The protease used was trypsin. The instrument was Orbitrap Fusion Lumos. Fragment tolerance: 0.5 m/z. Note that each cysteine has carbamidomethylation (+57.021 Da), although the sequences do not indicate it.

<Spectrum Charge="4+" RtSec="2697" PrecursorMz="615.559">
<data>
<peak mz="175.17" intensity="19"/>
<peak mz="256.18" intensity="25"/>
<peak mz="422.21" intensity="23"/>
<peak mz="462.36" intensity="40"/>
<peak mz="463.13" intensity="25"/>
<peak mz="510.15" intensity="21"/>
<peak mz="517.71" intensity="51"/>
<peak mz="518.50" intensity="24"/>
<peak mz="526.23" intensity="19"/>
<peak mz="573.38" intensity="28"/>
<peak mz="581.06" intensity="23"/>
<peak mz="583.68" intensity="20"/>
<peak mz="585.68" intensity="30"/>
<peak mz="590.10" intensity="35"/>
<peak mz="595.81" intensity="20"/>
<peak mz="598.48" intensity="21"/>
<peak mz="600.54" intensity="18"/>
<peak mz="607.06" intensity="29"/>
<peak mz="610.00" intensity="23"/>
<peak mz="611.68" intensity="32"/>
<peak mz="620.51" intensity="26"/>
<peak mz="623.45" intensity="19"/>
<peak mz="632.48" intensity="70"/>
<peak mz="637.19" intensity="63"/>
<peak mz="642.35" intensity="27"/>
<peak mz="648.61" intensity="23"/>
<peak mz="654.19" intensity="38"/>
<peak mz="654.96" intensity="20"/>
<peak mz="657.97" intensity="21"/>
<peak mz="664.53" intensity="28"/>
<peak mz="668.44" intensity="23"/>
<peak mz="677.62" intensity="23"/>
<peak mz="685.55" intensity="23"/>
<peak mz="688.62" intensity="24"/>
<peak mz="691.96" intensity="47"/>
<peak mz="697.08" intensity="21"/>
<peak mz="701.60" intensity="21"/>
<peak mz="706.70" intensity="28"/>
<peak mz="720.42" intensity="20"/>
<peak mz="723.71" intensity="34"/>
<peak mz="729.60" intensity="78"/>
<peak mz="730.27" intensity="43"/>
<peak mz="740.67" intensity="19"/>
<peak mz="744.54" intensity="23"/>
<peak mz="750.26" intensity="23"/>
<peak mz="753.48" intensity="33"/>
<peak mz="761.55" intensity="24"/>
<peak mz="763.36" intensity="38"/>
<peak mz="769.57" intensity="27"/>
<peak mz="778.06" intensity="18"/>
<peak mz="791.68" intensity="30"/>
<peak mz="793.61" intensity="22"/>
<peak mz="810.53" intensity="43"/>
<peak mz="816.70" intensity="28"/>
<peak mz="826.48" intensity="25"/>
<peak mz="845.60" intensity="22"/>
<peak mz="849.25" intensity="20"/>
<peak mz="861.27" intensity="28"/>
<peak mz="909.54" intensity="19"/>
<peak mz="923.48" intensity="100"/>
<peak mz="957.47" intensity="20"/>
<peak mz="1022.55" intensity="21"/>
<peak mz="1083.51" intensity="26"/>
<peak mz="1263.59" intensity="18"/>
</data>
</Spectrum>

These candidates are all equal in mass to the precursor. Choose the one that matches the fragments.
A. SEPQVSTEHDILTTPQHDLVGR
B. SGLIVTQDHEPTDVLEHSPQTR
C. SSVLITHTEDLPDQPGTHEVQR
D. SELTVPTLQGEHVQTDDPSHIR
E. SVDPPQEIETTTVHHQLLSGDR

Best fit: C

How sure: firm, 99%
Peak identities:
  175.17 y1 or b2
  256.18 b3-H2O
  422.21 y11 3+
  462.36 y8 2+
  526.23 y9 2+
  573.38 a6
  590.10 b11-H2O 2+
  620.51 y16 3+
  632.48 y11 2+
  654.19 y17 3+
  668.44 y5
  691.96 y18 3+
  720.42 b7-H2O
  729.60 y19 3+
  791.68 y21 3+
  826.48 y7
  861.27 y15 2+
  923.48 y8
  1083.51 b10
  1263.59 y11